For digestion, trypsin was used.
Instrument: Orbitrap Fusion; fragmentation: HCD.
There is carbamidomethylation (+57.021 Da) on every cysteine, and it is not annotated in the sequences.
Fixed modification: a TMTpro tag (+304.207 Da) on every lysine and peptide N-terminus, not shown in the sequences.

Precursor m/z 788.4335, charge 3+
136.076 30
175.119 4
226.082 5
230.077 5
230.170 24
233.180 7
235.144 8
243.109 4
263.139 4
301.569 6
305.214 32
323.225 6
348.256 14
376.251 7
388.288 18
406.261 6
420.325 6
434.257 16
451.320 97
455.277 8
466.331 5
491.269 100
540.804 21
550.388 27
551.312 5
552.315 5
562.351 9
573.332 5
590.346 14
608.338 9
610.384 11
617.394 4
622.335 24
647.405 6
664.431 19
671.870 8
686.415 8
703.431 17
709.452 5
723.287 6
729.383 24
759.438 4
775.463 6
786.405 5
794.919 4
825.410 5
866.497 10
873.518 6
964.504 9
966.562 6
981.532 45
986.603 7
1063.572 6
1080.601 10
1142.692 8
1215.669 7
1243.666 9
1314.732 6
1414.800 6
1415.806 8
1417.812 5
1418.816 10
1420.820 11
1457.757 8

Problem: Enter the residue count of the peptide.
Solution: Its length is 14 residues.

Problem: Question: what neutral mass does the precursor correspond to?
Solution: 2362.279 Da, the result of (m/z minus 1.00728) times 3.

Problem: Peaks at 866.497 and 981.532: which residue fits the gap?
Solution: Gap: 115.035 | Match: aspartate (D) | Residue mass: 115.027

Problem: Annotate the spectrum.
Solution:
y1 +K	451.32
y2 +V	550.39
y3 +N	664.43
b4	866.50
b5 +D	981.53
b5++	491.27
b6 +V	1080.60
b6++	540.80
b7 +Y	1243.67
b7++	622.34
b8++ +V	671.87
b9 +D	1457.76
b9++	729.38
b10++ +N	786.41
y3-NH3	647.41
y4-NH3	775.46
b2-NH3	573.33
b3-NH3	686.42
b5-NH3	964.50
b6-NH3	1063.57
a7	1215.67
int. DN	230.08
int. VY-CO	235.14
int. NQ	243.11
int. VY	263.14
imm Y	136.08
tag ion	305.21

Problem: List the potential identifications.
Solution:
- RELYDVYVDNQNVK (0.99)

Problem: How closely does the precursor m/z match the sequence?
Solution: The m/z calculates to 788.4332, so the error is +0.4 ppm.